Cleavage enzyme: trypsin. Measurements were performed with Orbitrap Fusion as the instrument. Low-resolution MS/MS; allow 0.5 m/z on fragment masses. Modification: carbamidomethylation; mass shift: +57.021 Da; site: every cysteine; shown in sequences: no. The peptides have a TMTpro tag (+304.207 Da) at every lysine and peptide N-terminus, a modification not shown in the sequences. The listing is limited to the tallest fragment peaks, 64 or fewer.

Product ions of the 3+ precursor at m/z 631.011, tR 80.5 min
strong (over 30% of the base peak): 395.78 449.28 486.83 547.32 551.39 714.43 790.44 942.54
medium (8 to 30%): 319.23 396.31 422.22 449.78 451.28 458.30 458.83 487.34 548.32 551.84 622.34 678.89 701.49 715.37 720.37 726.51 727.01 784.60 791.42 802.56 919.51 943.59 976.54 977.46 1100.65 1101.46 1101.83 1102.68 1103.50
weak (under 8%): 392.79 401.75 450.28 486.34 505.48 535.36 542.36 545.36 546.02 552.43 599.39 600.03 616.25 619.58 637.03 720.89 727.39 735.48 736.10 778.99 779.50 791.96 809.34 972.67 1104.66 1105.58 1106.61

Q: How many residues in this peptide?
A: A total of 15 residues.

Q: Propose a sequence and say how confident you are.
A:
1) SLPVTLGEPASISCR, 99%

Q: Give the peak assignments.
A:
* 422.22 = y3+
* 535.36 = y4+
* 622.34 = y5+
* 790.44 = y7+
* 395.78 = y7++
* 919.51 = y8+
* 976.54 = y9+
* 545.36 = y10++
* 505.48 = b2+
* 701.49 = b4+
* 802.56 = b5+
* 972.67 = b7+
* 486.83 = b7++
* 1101.83 = b8+
* 551.39 = b8++
* 600.03 = b9++
* 678.89 = b11++
* 735.48 = b12++
* 778.99 = b13++
* 451.28 = y8-H2O++
* 784.60 = b5-H2O+
* 542.36 = b8-H2O++
* 726.51 = b12-H2O++
* 791.42 = y7+ iso1
* 977.46 = y9+ iso1
* 1102.68 = b8+ iso1

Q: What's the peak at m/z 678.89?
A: The peak at m/z 678.89 is b11++: the first 11 residues (SLPVTLGEPAS), charge 2+.

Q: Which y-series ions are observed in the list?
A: y3, y4, y5, y7, y8, y9 and y10.

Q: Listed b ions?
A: b2, b4, b5, b7, b8, b9, b11, b12 and b13.